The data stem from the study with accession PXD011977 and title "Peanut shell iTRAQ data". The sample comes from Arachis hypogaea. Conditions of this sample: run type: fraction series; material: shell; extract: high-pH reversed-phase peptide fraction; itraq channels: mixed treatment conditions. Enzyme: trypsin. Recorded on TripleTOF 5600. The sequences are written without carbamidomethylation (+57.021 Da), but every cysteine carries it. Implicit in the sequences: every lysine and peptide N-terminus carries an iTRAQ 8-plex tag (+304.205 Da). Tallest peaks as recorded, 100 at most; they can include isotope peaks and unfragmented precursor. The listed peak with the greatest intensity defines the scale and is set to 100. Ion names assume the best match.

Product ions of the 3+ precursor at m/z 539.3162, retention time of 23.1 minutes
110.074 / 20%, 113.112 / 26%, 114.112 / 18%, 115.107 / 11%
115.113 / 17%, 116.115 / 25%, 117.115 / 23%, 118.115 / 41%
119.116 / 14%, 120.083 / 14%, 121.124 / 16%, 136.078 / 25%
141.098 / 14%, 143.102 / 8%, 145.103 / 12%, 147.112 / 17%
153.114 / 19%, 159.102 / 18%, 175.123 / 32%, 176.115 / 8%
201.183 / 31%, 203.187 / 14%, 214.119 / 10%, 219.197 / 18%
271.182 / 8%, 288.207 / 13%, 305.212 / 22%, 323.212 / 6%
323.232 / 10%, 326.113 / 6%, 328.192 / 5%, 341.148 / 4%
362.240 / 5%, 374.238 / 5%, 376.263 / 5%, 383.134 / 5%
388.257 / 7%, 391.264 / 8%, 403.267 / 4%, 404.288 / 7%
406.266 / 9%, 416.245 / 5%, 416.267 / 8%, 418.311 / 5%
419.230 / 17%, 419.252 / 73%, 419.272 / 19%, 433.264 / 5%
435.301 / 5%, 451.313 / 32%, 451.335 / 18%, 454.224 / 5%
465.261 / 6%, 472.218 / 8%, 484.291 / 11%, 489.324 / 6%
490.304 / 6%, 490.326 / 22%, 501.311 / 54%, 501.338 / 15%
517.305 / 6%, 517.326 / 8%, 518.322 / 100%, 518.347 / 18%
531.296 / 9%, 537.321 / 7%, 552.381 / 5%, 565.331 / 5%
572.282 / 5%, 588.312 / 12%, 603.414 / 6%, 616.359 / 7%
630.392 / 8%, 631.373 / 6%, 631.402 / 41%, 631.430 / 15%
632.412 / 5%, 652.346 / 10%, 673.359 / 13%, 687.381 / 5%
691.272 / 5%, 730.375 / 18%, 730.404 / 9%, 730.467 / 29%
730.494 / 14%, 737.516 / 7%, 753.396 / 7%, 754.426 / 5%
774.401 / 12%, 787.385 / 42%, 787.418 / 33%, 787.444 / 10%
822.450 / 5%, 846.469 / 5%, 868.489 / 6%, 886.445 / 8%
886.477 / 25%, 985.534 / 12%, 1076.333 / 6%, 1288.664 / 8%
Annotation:
y2	288.207
y5	501.311
y7	673.359
y8	730.375
y9	787.418
y10	886.477
y11	985.534
b1	419.252
b2	518.322
b3	631.402
b4	730.467
y5-NH3	484.291
a1	391.264
a2	490.326
a3	603.414
internal-VGG	214.119
cleaved tag	305.212
tag reporter	113.112
tag reporter	114.112
tag reporter	115.107
tag reporter	115.113
tag reporter	116.115
tag reporter	117.115
tag reporter	118.115
tag reporter	119.116
Peptide: NVLVVGGGDGGVLR
P(correct): 99%
Other possibilities: none
Modifications: only the fixed ones
Precursor error: -5.7 ppm
Matched intensity: 46%
Backbone bonds with an ion: 9 of 13
Species: Arachis hypogaea
Measured neutral mass: 1614.927 Da
Residues whose order the peaks leave open: G8-D9, G10-V12, L13-R14